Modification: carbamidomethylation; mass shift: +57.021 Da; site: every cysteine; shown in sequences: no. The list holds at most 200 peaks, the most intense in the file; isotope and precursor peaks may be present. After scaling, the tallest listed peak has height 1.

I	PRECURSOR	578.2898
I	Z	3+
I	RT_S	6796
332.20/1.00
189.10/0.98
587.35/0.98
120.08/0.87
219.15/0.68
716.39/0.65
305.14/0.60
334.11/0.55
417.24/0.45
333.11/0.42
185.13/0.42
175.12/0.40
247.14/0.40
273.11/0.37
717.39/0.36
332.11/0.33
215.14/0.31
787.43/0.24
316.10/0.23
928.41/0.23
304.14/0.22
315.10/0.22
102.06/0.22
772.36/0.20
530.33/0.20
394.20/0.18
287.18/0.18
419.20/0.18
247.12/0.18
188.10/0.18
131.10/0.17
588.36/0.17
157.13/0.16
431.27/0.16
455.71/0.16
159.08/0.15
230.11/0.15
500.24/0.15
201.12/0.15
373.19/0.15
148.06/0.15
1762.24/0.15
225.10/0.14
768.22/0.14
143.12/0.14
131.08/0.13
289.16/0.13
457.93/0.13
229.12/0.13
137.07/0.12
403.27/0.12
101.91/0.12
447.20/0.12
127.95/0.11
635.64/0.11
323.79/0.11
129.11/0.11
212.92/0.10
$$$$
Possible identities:
1. ITSHFGESSAEGLLER 99%
Modifications: none
Chemical formula: C74H117N21O27
Theoretical neutral mass: 1731.8428 Da
Precursor error: +2.8 ppm
Matched intensity: 34%
Backbone bonds with an ion: 8 of 15
Protein match: Aspartyl aminopeptidase (LOC112286821, A0A2K1K2L2)
Taxon: Physcomitrium patens
Stretches of unproven order: I1-T2, S3-E7, L14-E15
Peak identities:
ion	m/z
imm E	102.06
imm F	120.08
imm R	129.11
y1	175.12
b2	215.14
y3	417.24
b10-H2O++	500.24
y4	530.33
y5	587.35
y5 isotope	588.36
y6	716.39
y6 isotope	717.39
b7	772.36
y7	787.43
b9-H2O	928.41

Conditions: The sample is from Physcomitrium patens. Experimental condition: material: protonema; treatment: low light; mixed genotypes: wild type background (plastid roGFP2 sensor line) and gr1 knockout. The protein sample was treated with trypsin for digestion. MS instrument: Q Exactive | fragmentation: HCD.